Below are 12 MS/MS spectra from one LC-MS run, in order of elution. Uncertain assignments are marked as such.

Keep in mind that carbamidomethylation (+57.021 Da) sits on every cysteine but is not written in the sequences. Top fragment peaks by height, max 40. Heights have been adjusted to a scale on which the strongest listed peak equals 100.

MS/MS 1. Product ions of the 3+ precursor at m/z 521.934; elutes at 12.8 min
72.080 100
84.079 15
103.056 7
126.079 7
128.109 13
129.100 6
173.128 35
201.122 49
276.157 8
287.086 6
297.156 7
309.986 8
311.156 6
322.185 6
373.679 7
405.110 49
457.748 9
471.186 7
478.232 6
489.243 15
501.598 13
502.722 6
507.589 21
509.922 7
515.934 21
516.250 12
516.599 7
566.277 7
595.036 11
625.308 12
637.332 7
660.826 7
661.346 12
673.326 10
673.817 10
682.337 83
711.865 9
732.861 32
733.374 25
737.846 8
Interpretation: VTNSEDKTELK[Carbamyl]EK (unlikely, 20%) or VTNSEDK[Carbamyl]TELKEK (unlikely, 10%) or VTNSEDKTELKEK[Carbamyl] (unlikely, 10%)
The doubt is over which residue is modified.
Marked peaks, taking the likeliest candidate:
- immonium V, 72.08
- immonium K-NH3, 84.08
- y1-H2O, 129.10
- a2, 173.13
- b2, 201.12
- y2, 276.16
- b3-H2O, 297.16
- b9²⁺, 502.72
- parent-H2O³⁺, 515.93
- parent-NH3³⁺, 516.25
- y10²⁺, 625.31
- y11-H2O²⁺, 673.33
- y11-NH3²⁺, 673.82
- y11²⁺, 682.34
- y12²⁺, 732.86

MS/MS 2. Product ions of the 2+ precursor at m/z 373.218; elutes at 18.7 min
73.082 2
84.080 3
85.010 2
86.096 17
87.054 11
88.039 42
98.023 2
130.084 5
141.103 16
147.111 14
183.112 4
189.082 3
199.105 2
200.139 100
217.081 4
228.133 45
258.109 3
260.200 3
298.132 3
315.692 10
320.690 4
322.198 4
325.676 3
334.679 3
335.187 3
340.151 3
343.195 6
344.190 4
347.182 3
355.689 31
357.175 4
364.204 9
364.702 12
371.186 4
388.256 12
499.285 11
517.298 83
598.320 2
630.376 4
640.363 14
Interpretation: NIAEGLK at M+1 (unlikely, 30%) or NLAEGLK at M+1 (unlikely, 30%) or NIEAGLK at M+1 (unlikely, 5%)
Marked peaks, taking the likeliest candidate:
- immonium K-NH3, 84.08
- immonium L/I, 86.10
- a1, 87.05
- y1-NH3, 130.08
- y1, 147.11
- a2, 200.14
- b2, 228.13
- internal AEG, 258.11
- y2, 260.20
- y6²⁺, 315.69
- parent-NH3²⁺, 364.20
- parent-NH3²⁺ 13C, 364.70
- y5-H2O, 499.29
- y5, 517.30
- b6, 598.32
- y6, 630.38

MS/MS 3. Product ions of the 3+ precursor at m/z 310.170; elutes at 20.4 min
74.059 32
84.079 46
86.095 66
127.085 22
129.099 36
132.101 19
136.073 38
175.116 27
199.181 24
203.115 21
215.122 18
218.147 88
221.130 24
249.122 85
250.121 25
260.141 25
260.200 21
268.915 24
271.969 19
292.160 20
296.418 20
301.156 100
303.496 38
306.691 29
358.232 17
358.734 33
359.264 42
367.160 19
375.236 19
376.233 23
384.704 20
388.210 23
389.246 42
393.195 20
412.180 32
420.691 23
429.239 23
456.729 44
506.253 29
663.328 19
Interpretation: TFYAGK[Carbamyl]AK (probable, 85%)
Calculated mass: 927.4814 Da; Matched intensity: 37%
Marked peaks:
- y1²⁺, 74.06
- immonium K-NH3, 84.08
- y1-H2O, 129.10
- immonium Y, 136.07
- y4-NH3²⁺, 215.12
- y2, 218.15
- a2, 221.13
- b2, 249.12
- y3, 389.25
- b3, 412.18
- y4-NH3, 429.24
- y6-NH3, 663.33

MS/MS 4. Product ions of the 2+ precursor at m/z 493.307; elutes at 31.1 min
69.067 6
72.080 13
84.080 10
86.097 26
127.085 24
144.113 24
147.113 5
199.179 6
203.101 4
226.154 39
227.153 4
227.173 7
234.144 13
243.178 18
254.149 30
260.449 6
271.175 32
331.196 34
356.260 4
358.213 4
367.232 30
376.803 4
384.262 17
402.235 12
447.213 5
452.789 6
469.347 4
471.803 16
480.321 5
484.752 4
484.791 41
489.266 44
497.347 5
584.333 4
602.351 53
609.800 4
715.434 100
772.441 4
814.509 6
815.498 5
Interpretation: K[Carbamyl]VIISAPSK (probable, 85%)
Calculated mass: 984.5968 Da; Matched intensity: 80%
Marked peaks:
- immonium V, 72.08
- immonium K-NH3, 84.08
- immonium L/I, 86.10
- a1, 144.11
- y1, 147.11
- internal II-CO, 199.18
- internal II, 227.17
- y2, 234.14
- a2, 243.18
- b2-NH3, 254.15
- b2, 271.18
- y3, 331.20
- a3, 356.26
- b3-NH3, 367.23
- b3, 384.26
- y4, 402.24
- a4, 469.35
- b4-NH3, 480.32
- parent-NH3²⁺, 484.79
- y5, 489.27
- b4, 497.35
- y6-H2O, 584.33
- y6, 602.35
- y7, 715.43
- y8, 814.51

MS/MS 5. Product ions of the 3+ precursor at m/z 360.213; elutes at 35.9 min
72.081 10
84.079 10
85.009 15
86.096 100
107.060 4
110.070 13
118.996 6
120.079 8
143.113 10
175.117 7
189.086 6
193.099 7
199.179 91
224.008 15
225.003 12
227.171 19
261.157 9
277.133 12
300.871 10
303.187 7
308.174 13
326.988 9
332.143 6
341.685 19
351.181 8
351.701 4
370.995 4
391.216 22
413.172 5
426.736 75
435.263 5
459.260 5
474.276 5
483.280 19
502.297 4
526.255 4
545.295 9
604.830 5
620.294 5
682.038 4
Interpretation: no reliable match

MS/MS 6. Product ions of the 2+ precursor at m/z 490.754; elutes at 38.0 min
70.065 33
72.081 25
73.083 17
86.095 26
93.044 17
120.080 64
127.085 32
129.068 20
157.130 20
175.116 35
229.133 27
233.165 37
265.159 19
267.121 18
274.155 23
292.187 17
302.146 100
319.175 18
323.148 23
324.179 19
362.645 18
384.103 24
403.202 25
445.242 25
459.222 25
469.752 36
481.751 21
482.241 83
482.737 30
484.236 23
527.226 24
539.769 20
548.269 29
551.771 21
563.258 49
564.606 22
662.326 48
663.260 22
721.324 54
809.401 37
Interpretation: K[Carbamyl]FVDCLR (probable, 90%)
Calculated mass: 979.4909 Da; Matched intensity: 40%
Marked peaks:
- immonium V, 72.08
- immonium L/I, 86.10
- immonium F, 120.08
- y1, 175.12
- b2-NH3, 302.15
- b2, 319.18
- parent-NH3²⁺, 482.24
- y4, 563.26
- y5, 662.33
- y6, 809.40

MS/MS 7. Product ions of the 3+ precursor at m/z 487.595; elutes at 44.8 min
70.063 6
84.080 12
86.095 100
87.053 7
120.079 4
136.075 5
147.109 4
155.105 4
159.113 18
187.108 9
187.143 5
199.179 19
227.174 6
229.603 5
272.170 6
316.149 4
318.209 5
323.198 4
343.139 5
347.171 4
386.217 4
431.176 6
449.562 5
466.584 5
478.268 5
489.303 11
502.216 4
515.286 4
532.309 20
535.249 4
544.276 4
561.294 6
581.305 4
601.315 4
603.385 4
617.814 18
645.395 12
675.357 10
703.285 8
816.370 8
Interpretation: SVEDASNLIVDK[Carbamyl]K (likely, 75%) or SVEDASNLIVDKK[Carbamyl] (unlikely, 10%)
The doubt is over which residue is modified.
Marked peaks, taking the likeliest candidate:
- immonium K-NH3, 84.08
- immonium L/I, 86.10
- a2, 159.11
- b2, 187.11
- internal LI-CO, 199.18
- internal LI, 227.17
- b3, 316.15
- y2, 318.21
- y5²⁺, 323.20
- b4, 431.18
- b5, 502.22
- y4-NH3, 515.29
- y4, 532.31
- y5, 645.40
- b7, 703.29
- b8, 816.37

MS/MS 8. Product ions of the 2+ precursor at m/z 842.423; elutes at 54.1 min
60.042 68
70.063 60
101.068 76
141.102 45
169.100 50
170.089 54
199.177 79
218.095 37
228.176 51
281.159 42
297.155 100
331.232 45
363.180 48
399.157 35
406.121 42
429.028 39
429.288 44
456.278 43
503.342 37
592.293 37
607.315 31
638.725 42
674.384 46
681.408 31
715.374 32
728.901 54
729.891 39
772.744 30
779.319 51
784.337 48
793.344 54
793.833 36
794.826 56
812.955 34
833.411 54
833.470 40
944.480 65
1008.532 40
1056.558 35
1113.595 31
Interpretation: PAQFGTLAEYTAASEK (likely, 65%)
Marked peaks:
- immonium P, 70.06
- a2, 141.10
- b3, 297.16
- y11²⁺, 592.29
- b7, 715.37
- parent-H2O²⁺, 833.41

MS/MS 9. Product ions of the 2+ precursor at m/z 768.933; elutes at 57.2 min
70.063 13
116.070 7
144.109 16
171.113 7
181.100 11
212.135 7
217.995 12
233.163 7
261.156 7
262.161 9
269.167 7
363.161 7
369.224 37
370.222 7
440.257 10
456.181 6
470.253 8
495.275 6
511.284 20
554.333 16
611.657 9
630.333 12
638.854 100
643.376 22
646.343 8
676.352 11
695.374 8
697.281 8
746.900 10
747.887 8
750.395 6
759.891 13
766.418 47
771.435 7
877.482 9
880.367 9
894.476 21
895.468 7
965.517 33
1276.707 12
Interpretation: FLPTLAQPGATAPPR (probable, 90%)
Calculated mass: 1535.8460 Da; Matched intensity: 63%
Marked peaks:
- immonium P, 70.06
- a2, 233.16
- b2, 261.16
- y3, 369.22
- y4, 440.26
- internal PTLAQ, 511.28
- b5-H2O, 554.33
- y13-NH3²⁺, 630.33
- y13²⁺, 638.85
- b6, 643.38
- y8, 766.42
- b7, 771.44
- y9, 894.48
- y10, 965.52
- y13, 1276.71

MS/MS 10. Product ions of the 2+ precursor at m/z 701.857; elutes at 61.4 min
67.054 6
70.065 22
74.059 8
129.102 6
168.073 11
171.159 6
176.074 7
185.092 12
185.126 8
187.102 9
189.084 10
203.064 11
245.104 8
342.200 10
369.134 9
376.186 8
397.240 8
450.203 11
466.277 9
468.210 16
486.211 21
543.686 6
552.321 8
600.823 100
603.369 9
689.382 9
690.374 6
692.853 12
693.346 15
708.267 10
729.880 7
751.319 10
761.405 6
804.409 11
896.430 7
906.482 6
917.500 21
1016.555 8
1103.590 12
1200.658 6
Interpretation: SDPSVLDTVLNDK (confident, 99%)
Calculated mass: 1401.6987 Da; Matched intensity: 65%
Marked peaks:
- immonium P, 70.07
- immonium T, 74.06
- y1-H2O, 129.10
- internal PS, 185.09
- b2, 203.06
- b4-H2O, 369.13
- y3, 376.19
- b5-H2O, 468.21
- b5, 486.21
- y11²⁺, 600.82
- y6, 689.38
- parent-H2O²⁺, 692.85
- parent-NH3²⁺, 693.35
- y7, 804.41
- b9-H2O, 896.43
- y8, 917.50
- y9, 1016.56
- y10, 1103.59
- y11, 1200.66

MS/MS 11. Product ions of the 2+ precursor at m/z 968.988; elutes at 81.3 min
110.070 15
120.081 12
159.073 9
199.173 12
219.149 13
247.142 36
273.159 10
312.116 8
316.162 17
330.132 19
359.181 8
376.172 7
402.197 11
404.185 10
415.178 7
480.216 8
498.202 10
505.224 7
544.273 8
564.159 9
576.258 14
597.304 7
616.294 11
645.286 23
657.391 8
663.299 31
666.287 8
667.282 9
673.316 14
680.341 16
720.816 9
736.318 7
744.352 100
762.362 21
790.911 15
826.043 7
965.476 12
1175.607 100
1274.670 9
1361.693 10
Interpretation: FVED[Methyl]ASVPIVTVFDNDR (possible, 55%) or FVE[Methyl]DASVPIVTVFDNDR (unlikely, 35%)
The doubt is over which residue is modified.
Marked peaks, taking the likeliest candidate:
- immonium F, 120.08
- a2, 219.15
- b2, 247.14
- y3, 404.19
- b4, 505.22
- b5, 576.26
- b6-H2O, 645.29
- internal PIVTVF, 657.39
- b6, 663.30
- y5, 666.29
- b7-H2O, 744.35
- b7, 762.36
- y8, 965.48
- y10, 1175.61
- y11, 1274.67
- y12, 1361.69

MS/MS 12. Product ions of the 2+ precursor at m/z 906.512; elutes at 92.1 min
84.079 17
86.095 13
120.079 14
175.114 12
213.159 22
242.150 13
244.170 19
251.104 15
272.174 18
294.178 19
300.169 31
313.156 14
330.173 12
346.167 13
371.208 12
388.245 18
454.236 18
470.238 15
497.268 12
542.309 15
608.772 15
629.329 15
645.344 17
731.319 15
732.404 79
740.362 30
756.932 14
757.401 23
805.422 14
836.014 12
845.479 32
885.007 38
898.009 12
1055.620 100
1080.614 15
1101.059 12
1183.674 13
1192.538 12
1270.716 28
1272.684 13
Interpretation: no confident match

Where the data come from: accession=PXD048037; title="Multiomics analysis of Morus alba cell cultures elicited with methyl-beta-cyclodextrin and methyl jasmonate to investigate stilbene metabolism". The material is from Morus alba. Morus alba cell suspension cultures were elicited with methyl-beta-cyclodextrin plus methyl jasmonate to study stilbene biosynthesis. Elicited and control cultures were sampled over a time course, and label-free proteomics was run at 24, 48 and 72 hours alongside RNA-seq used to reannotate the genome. Conditions of this sample: material: suspension culture cells; extract: total protein, phenol extraction, tryptic digest. Protease for the digest: trypsin. Spectra were recorded on 6550 iFunnel Q-TOF LC/MS using CID fragmentation.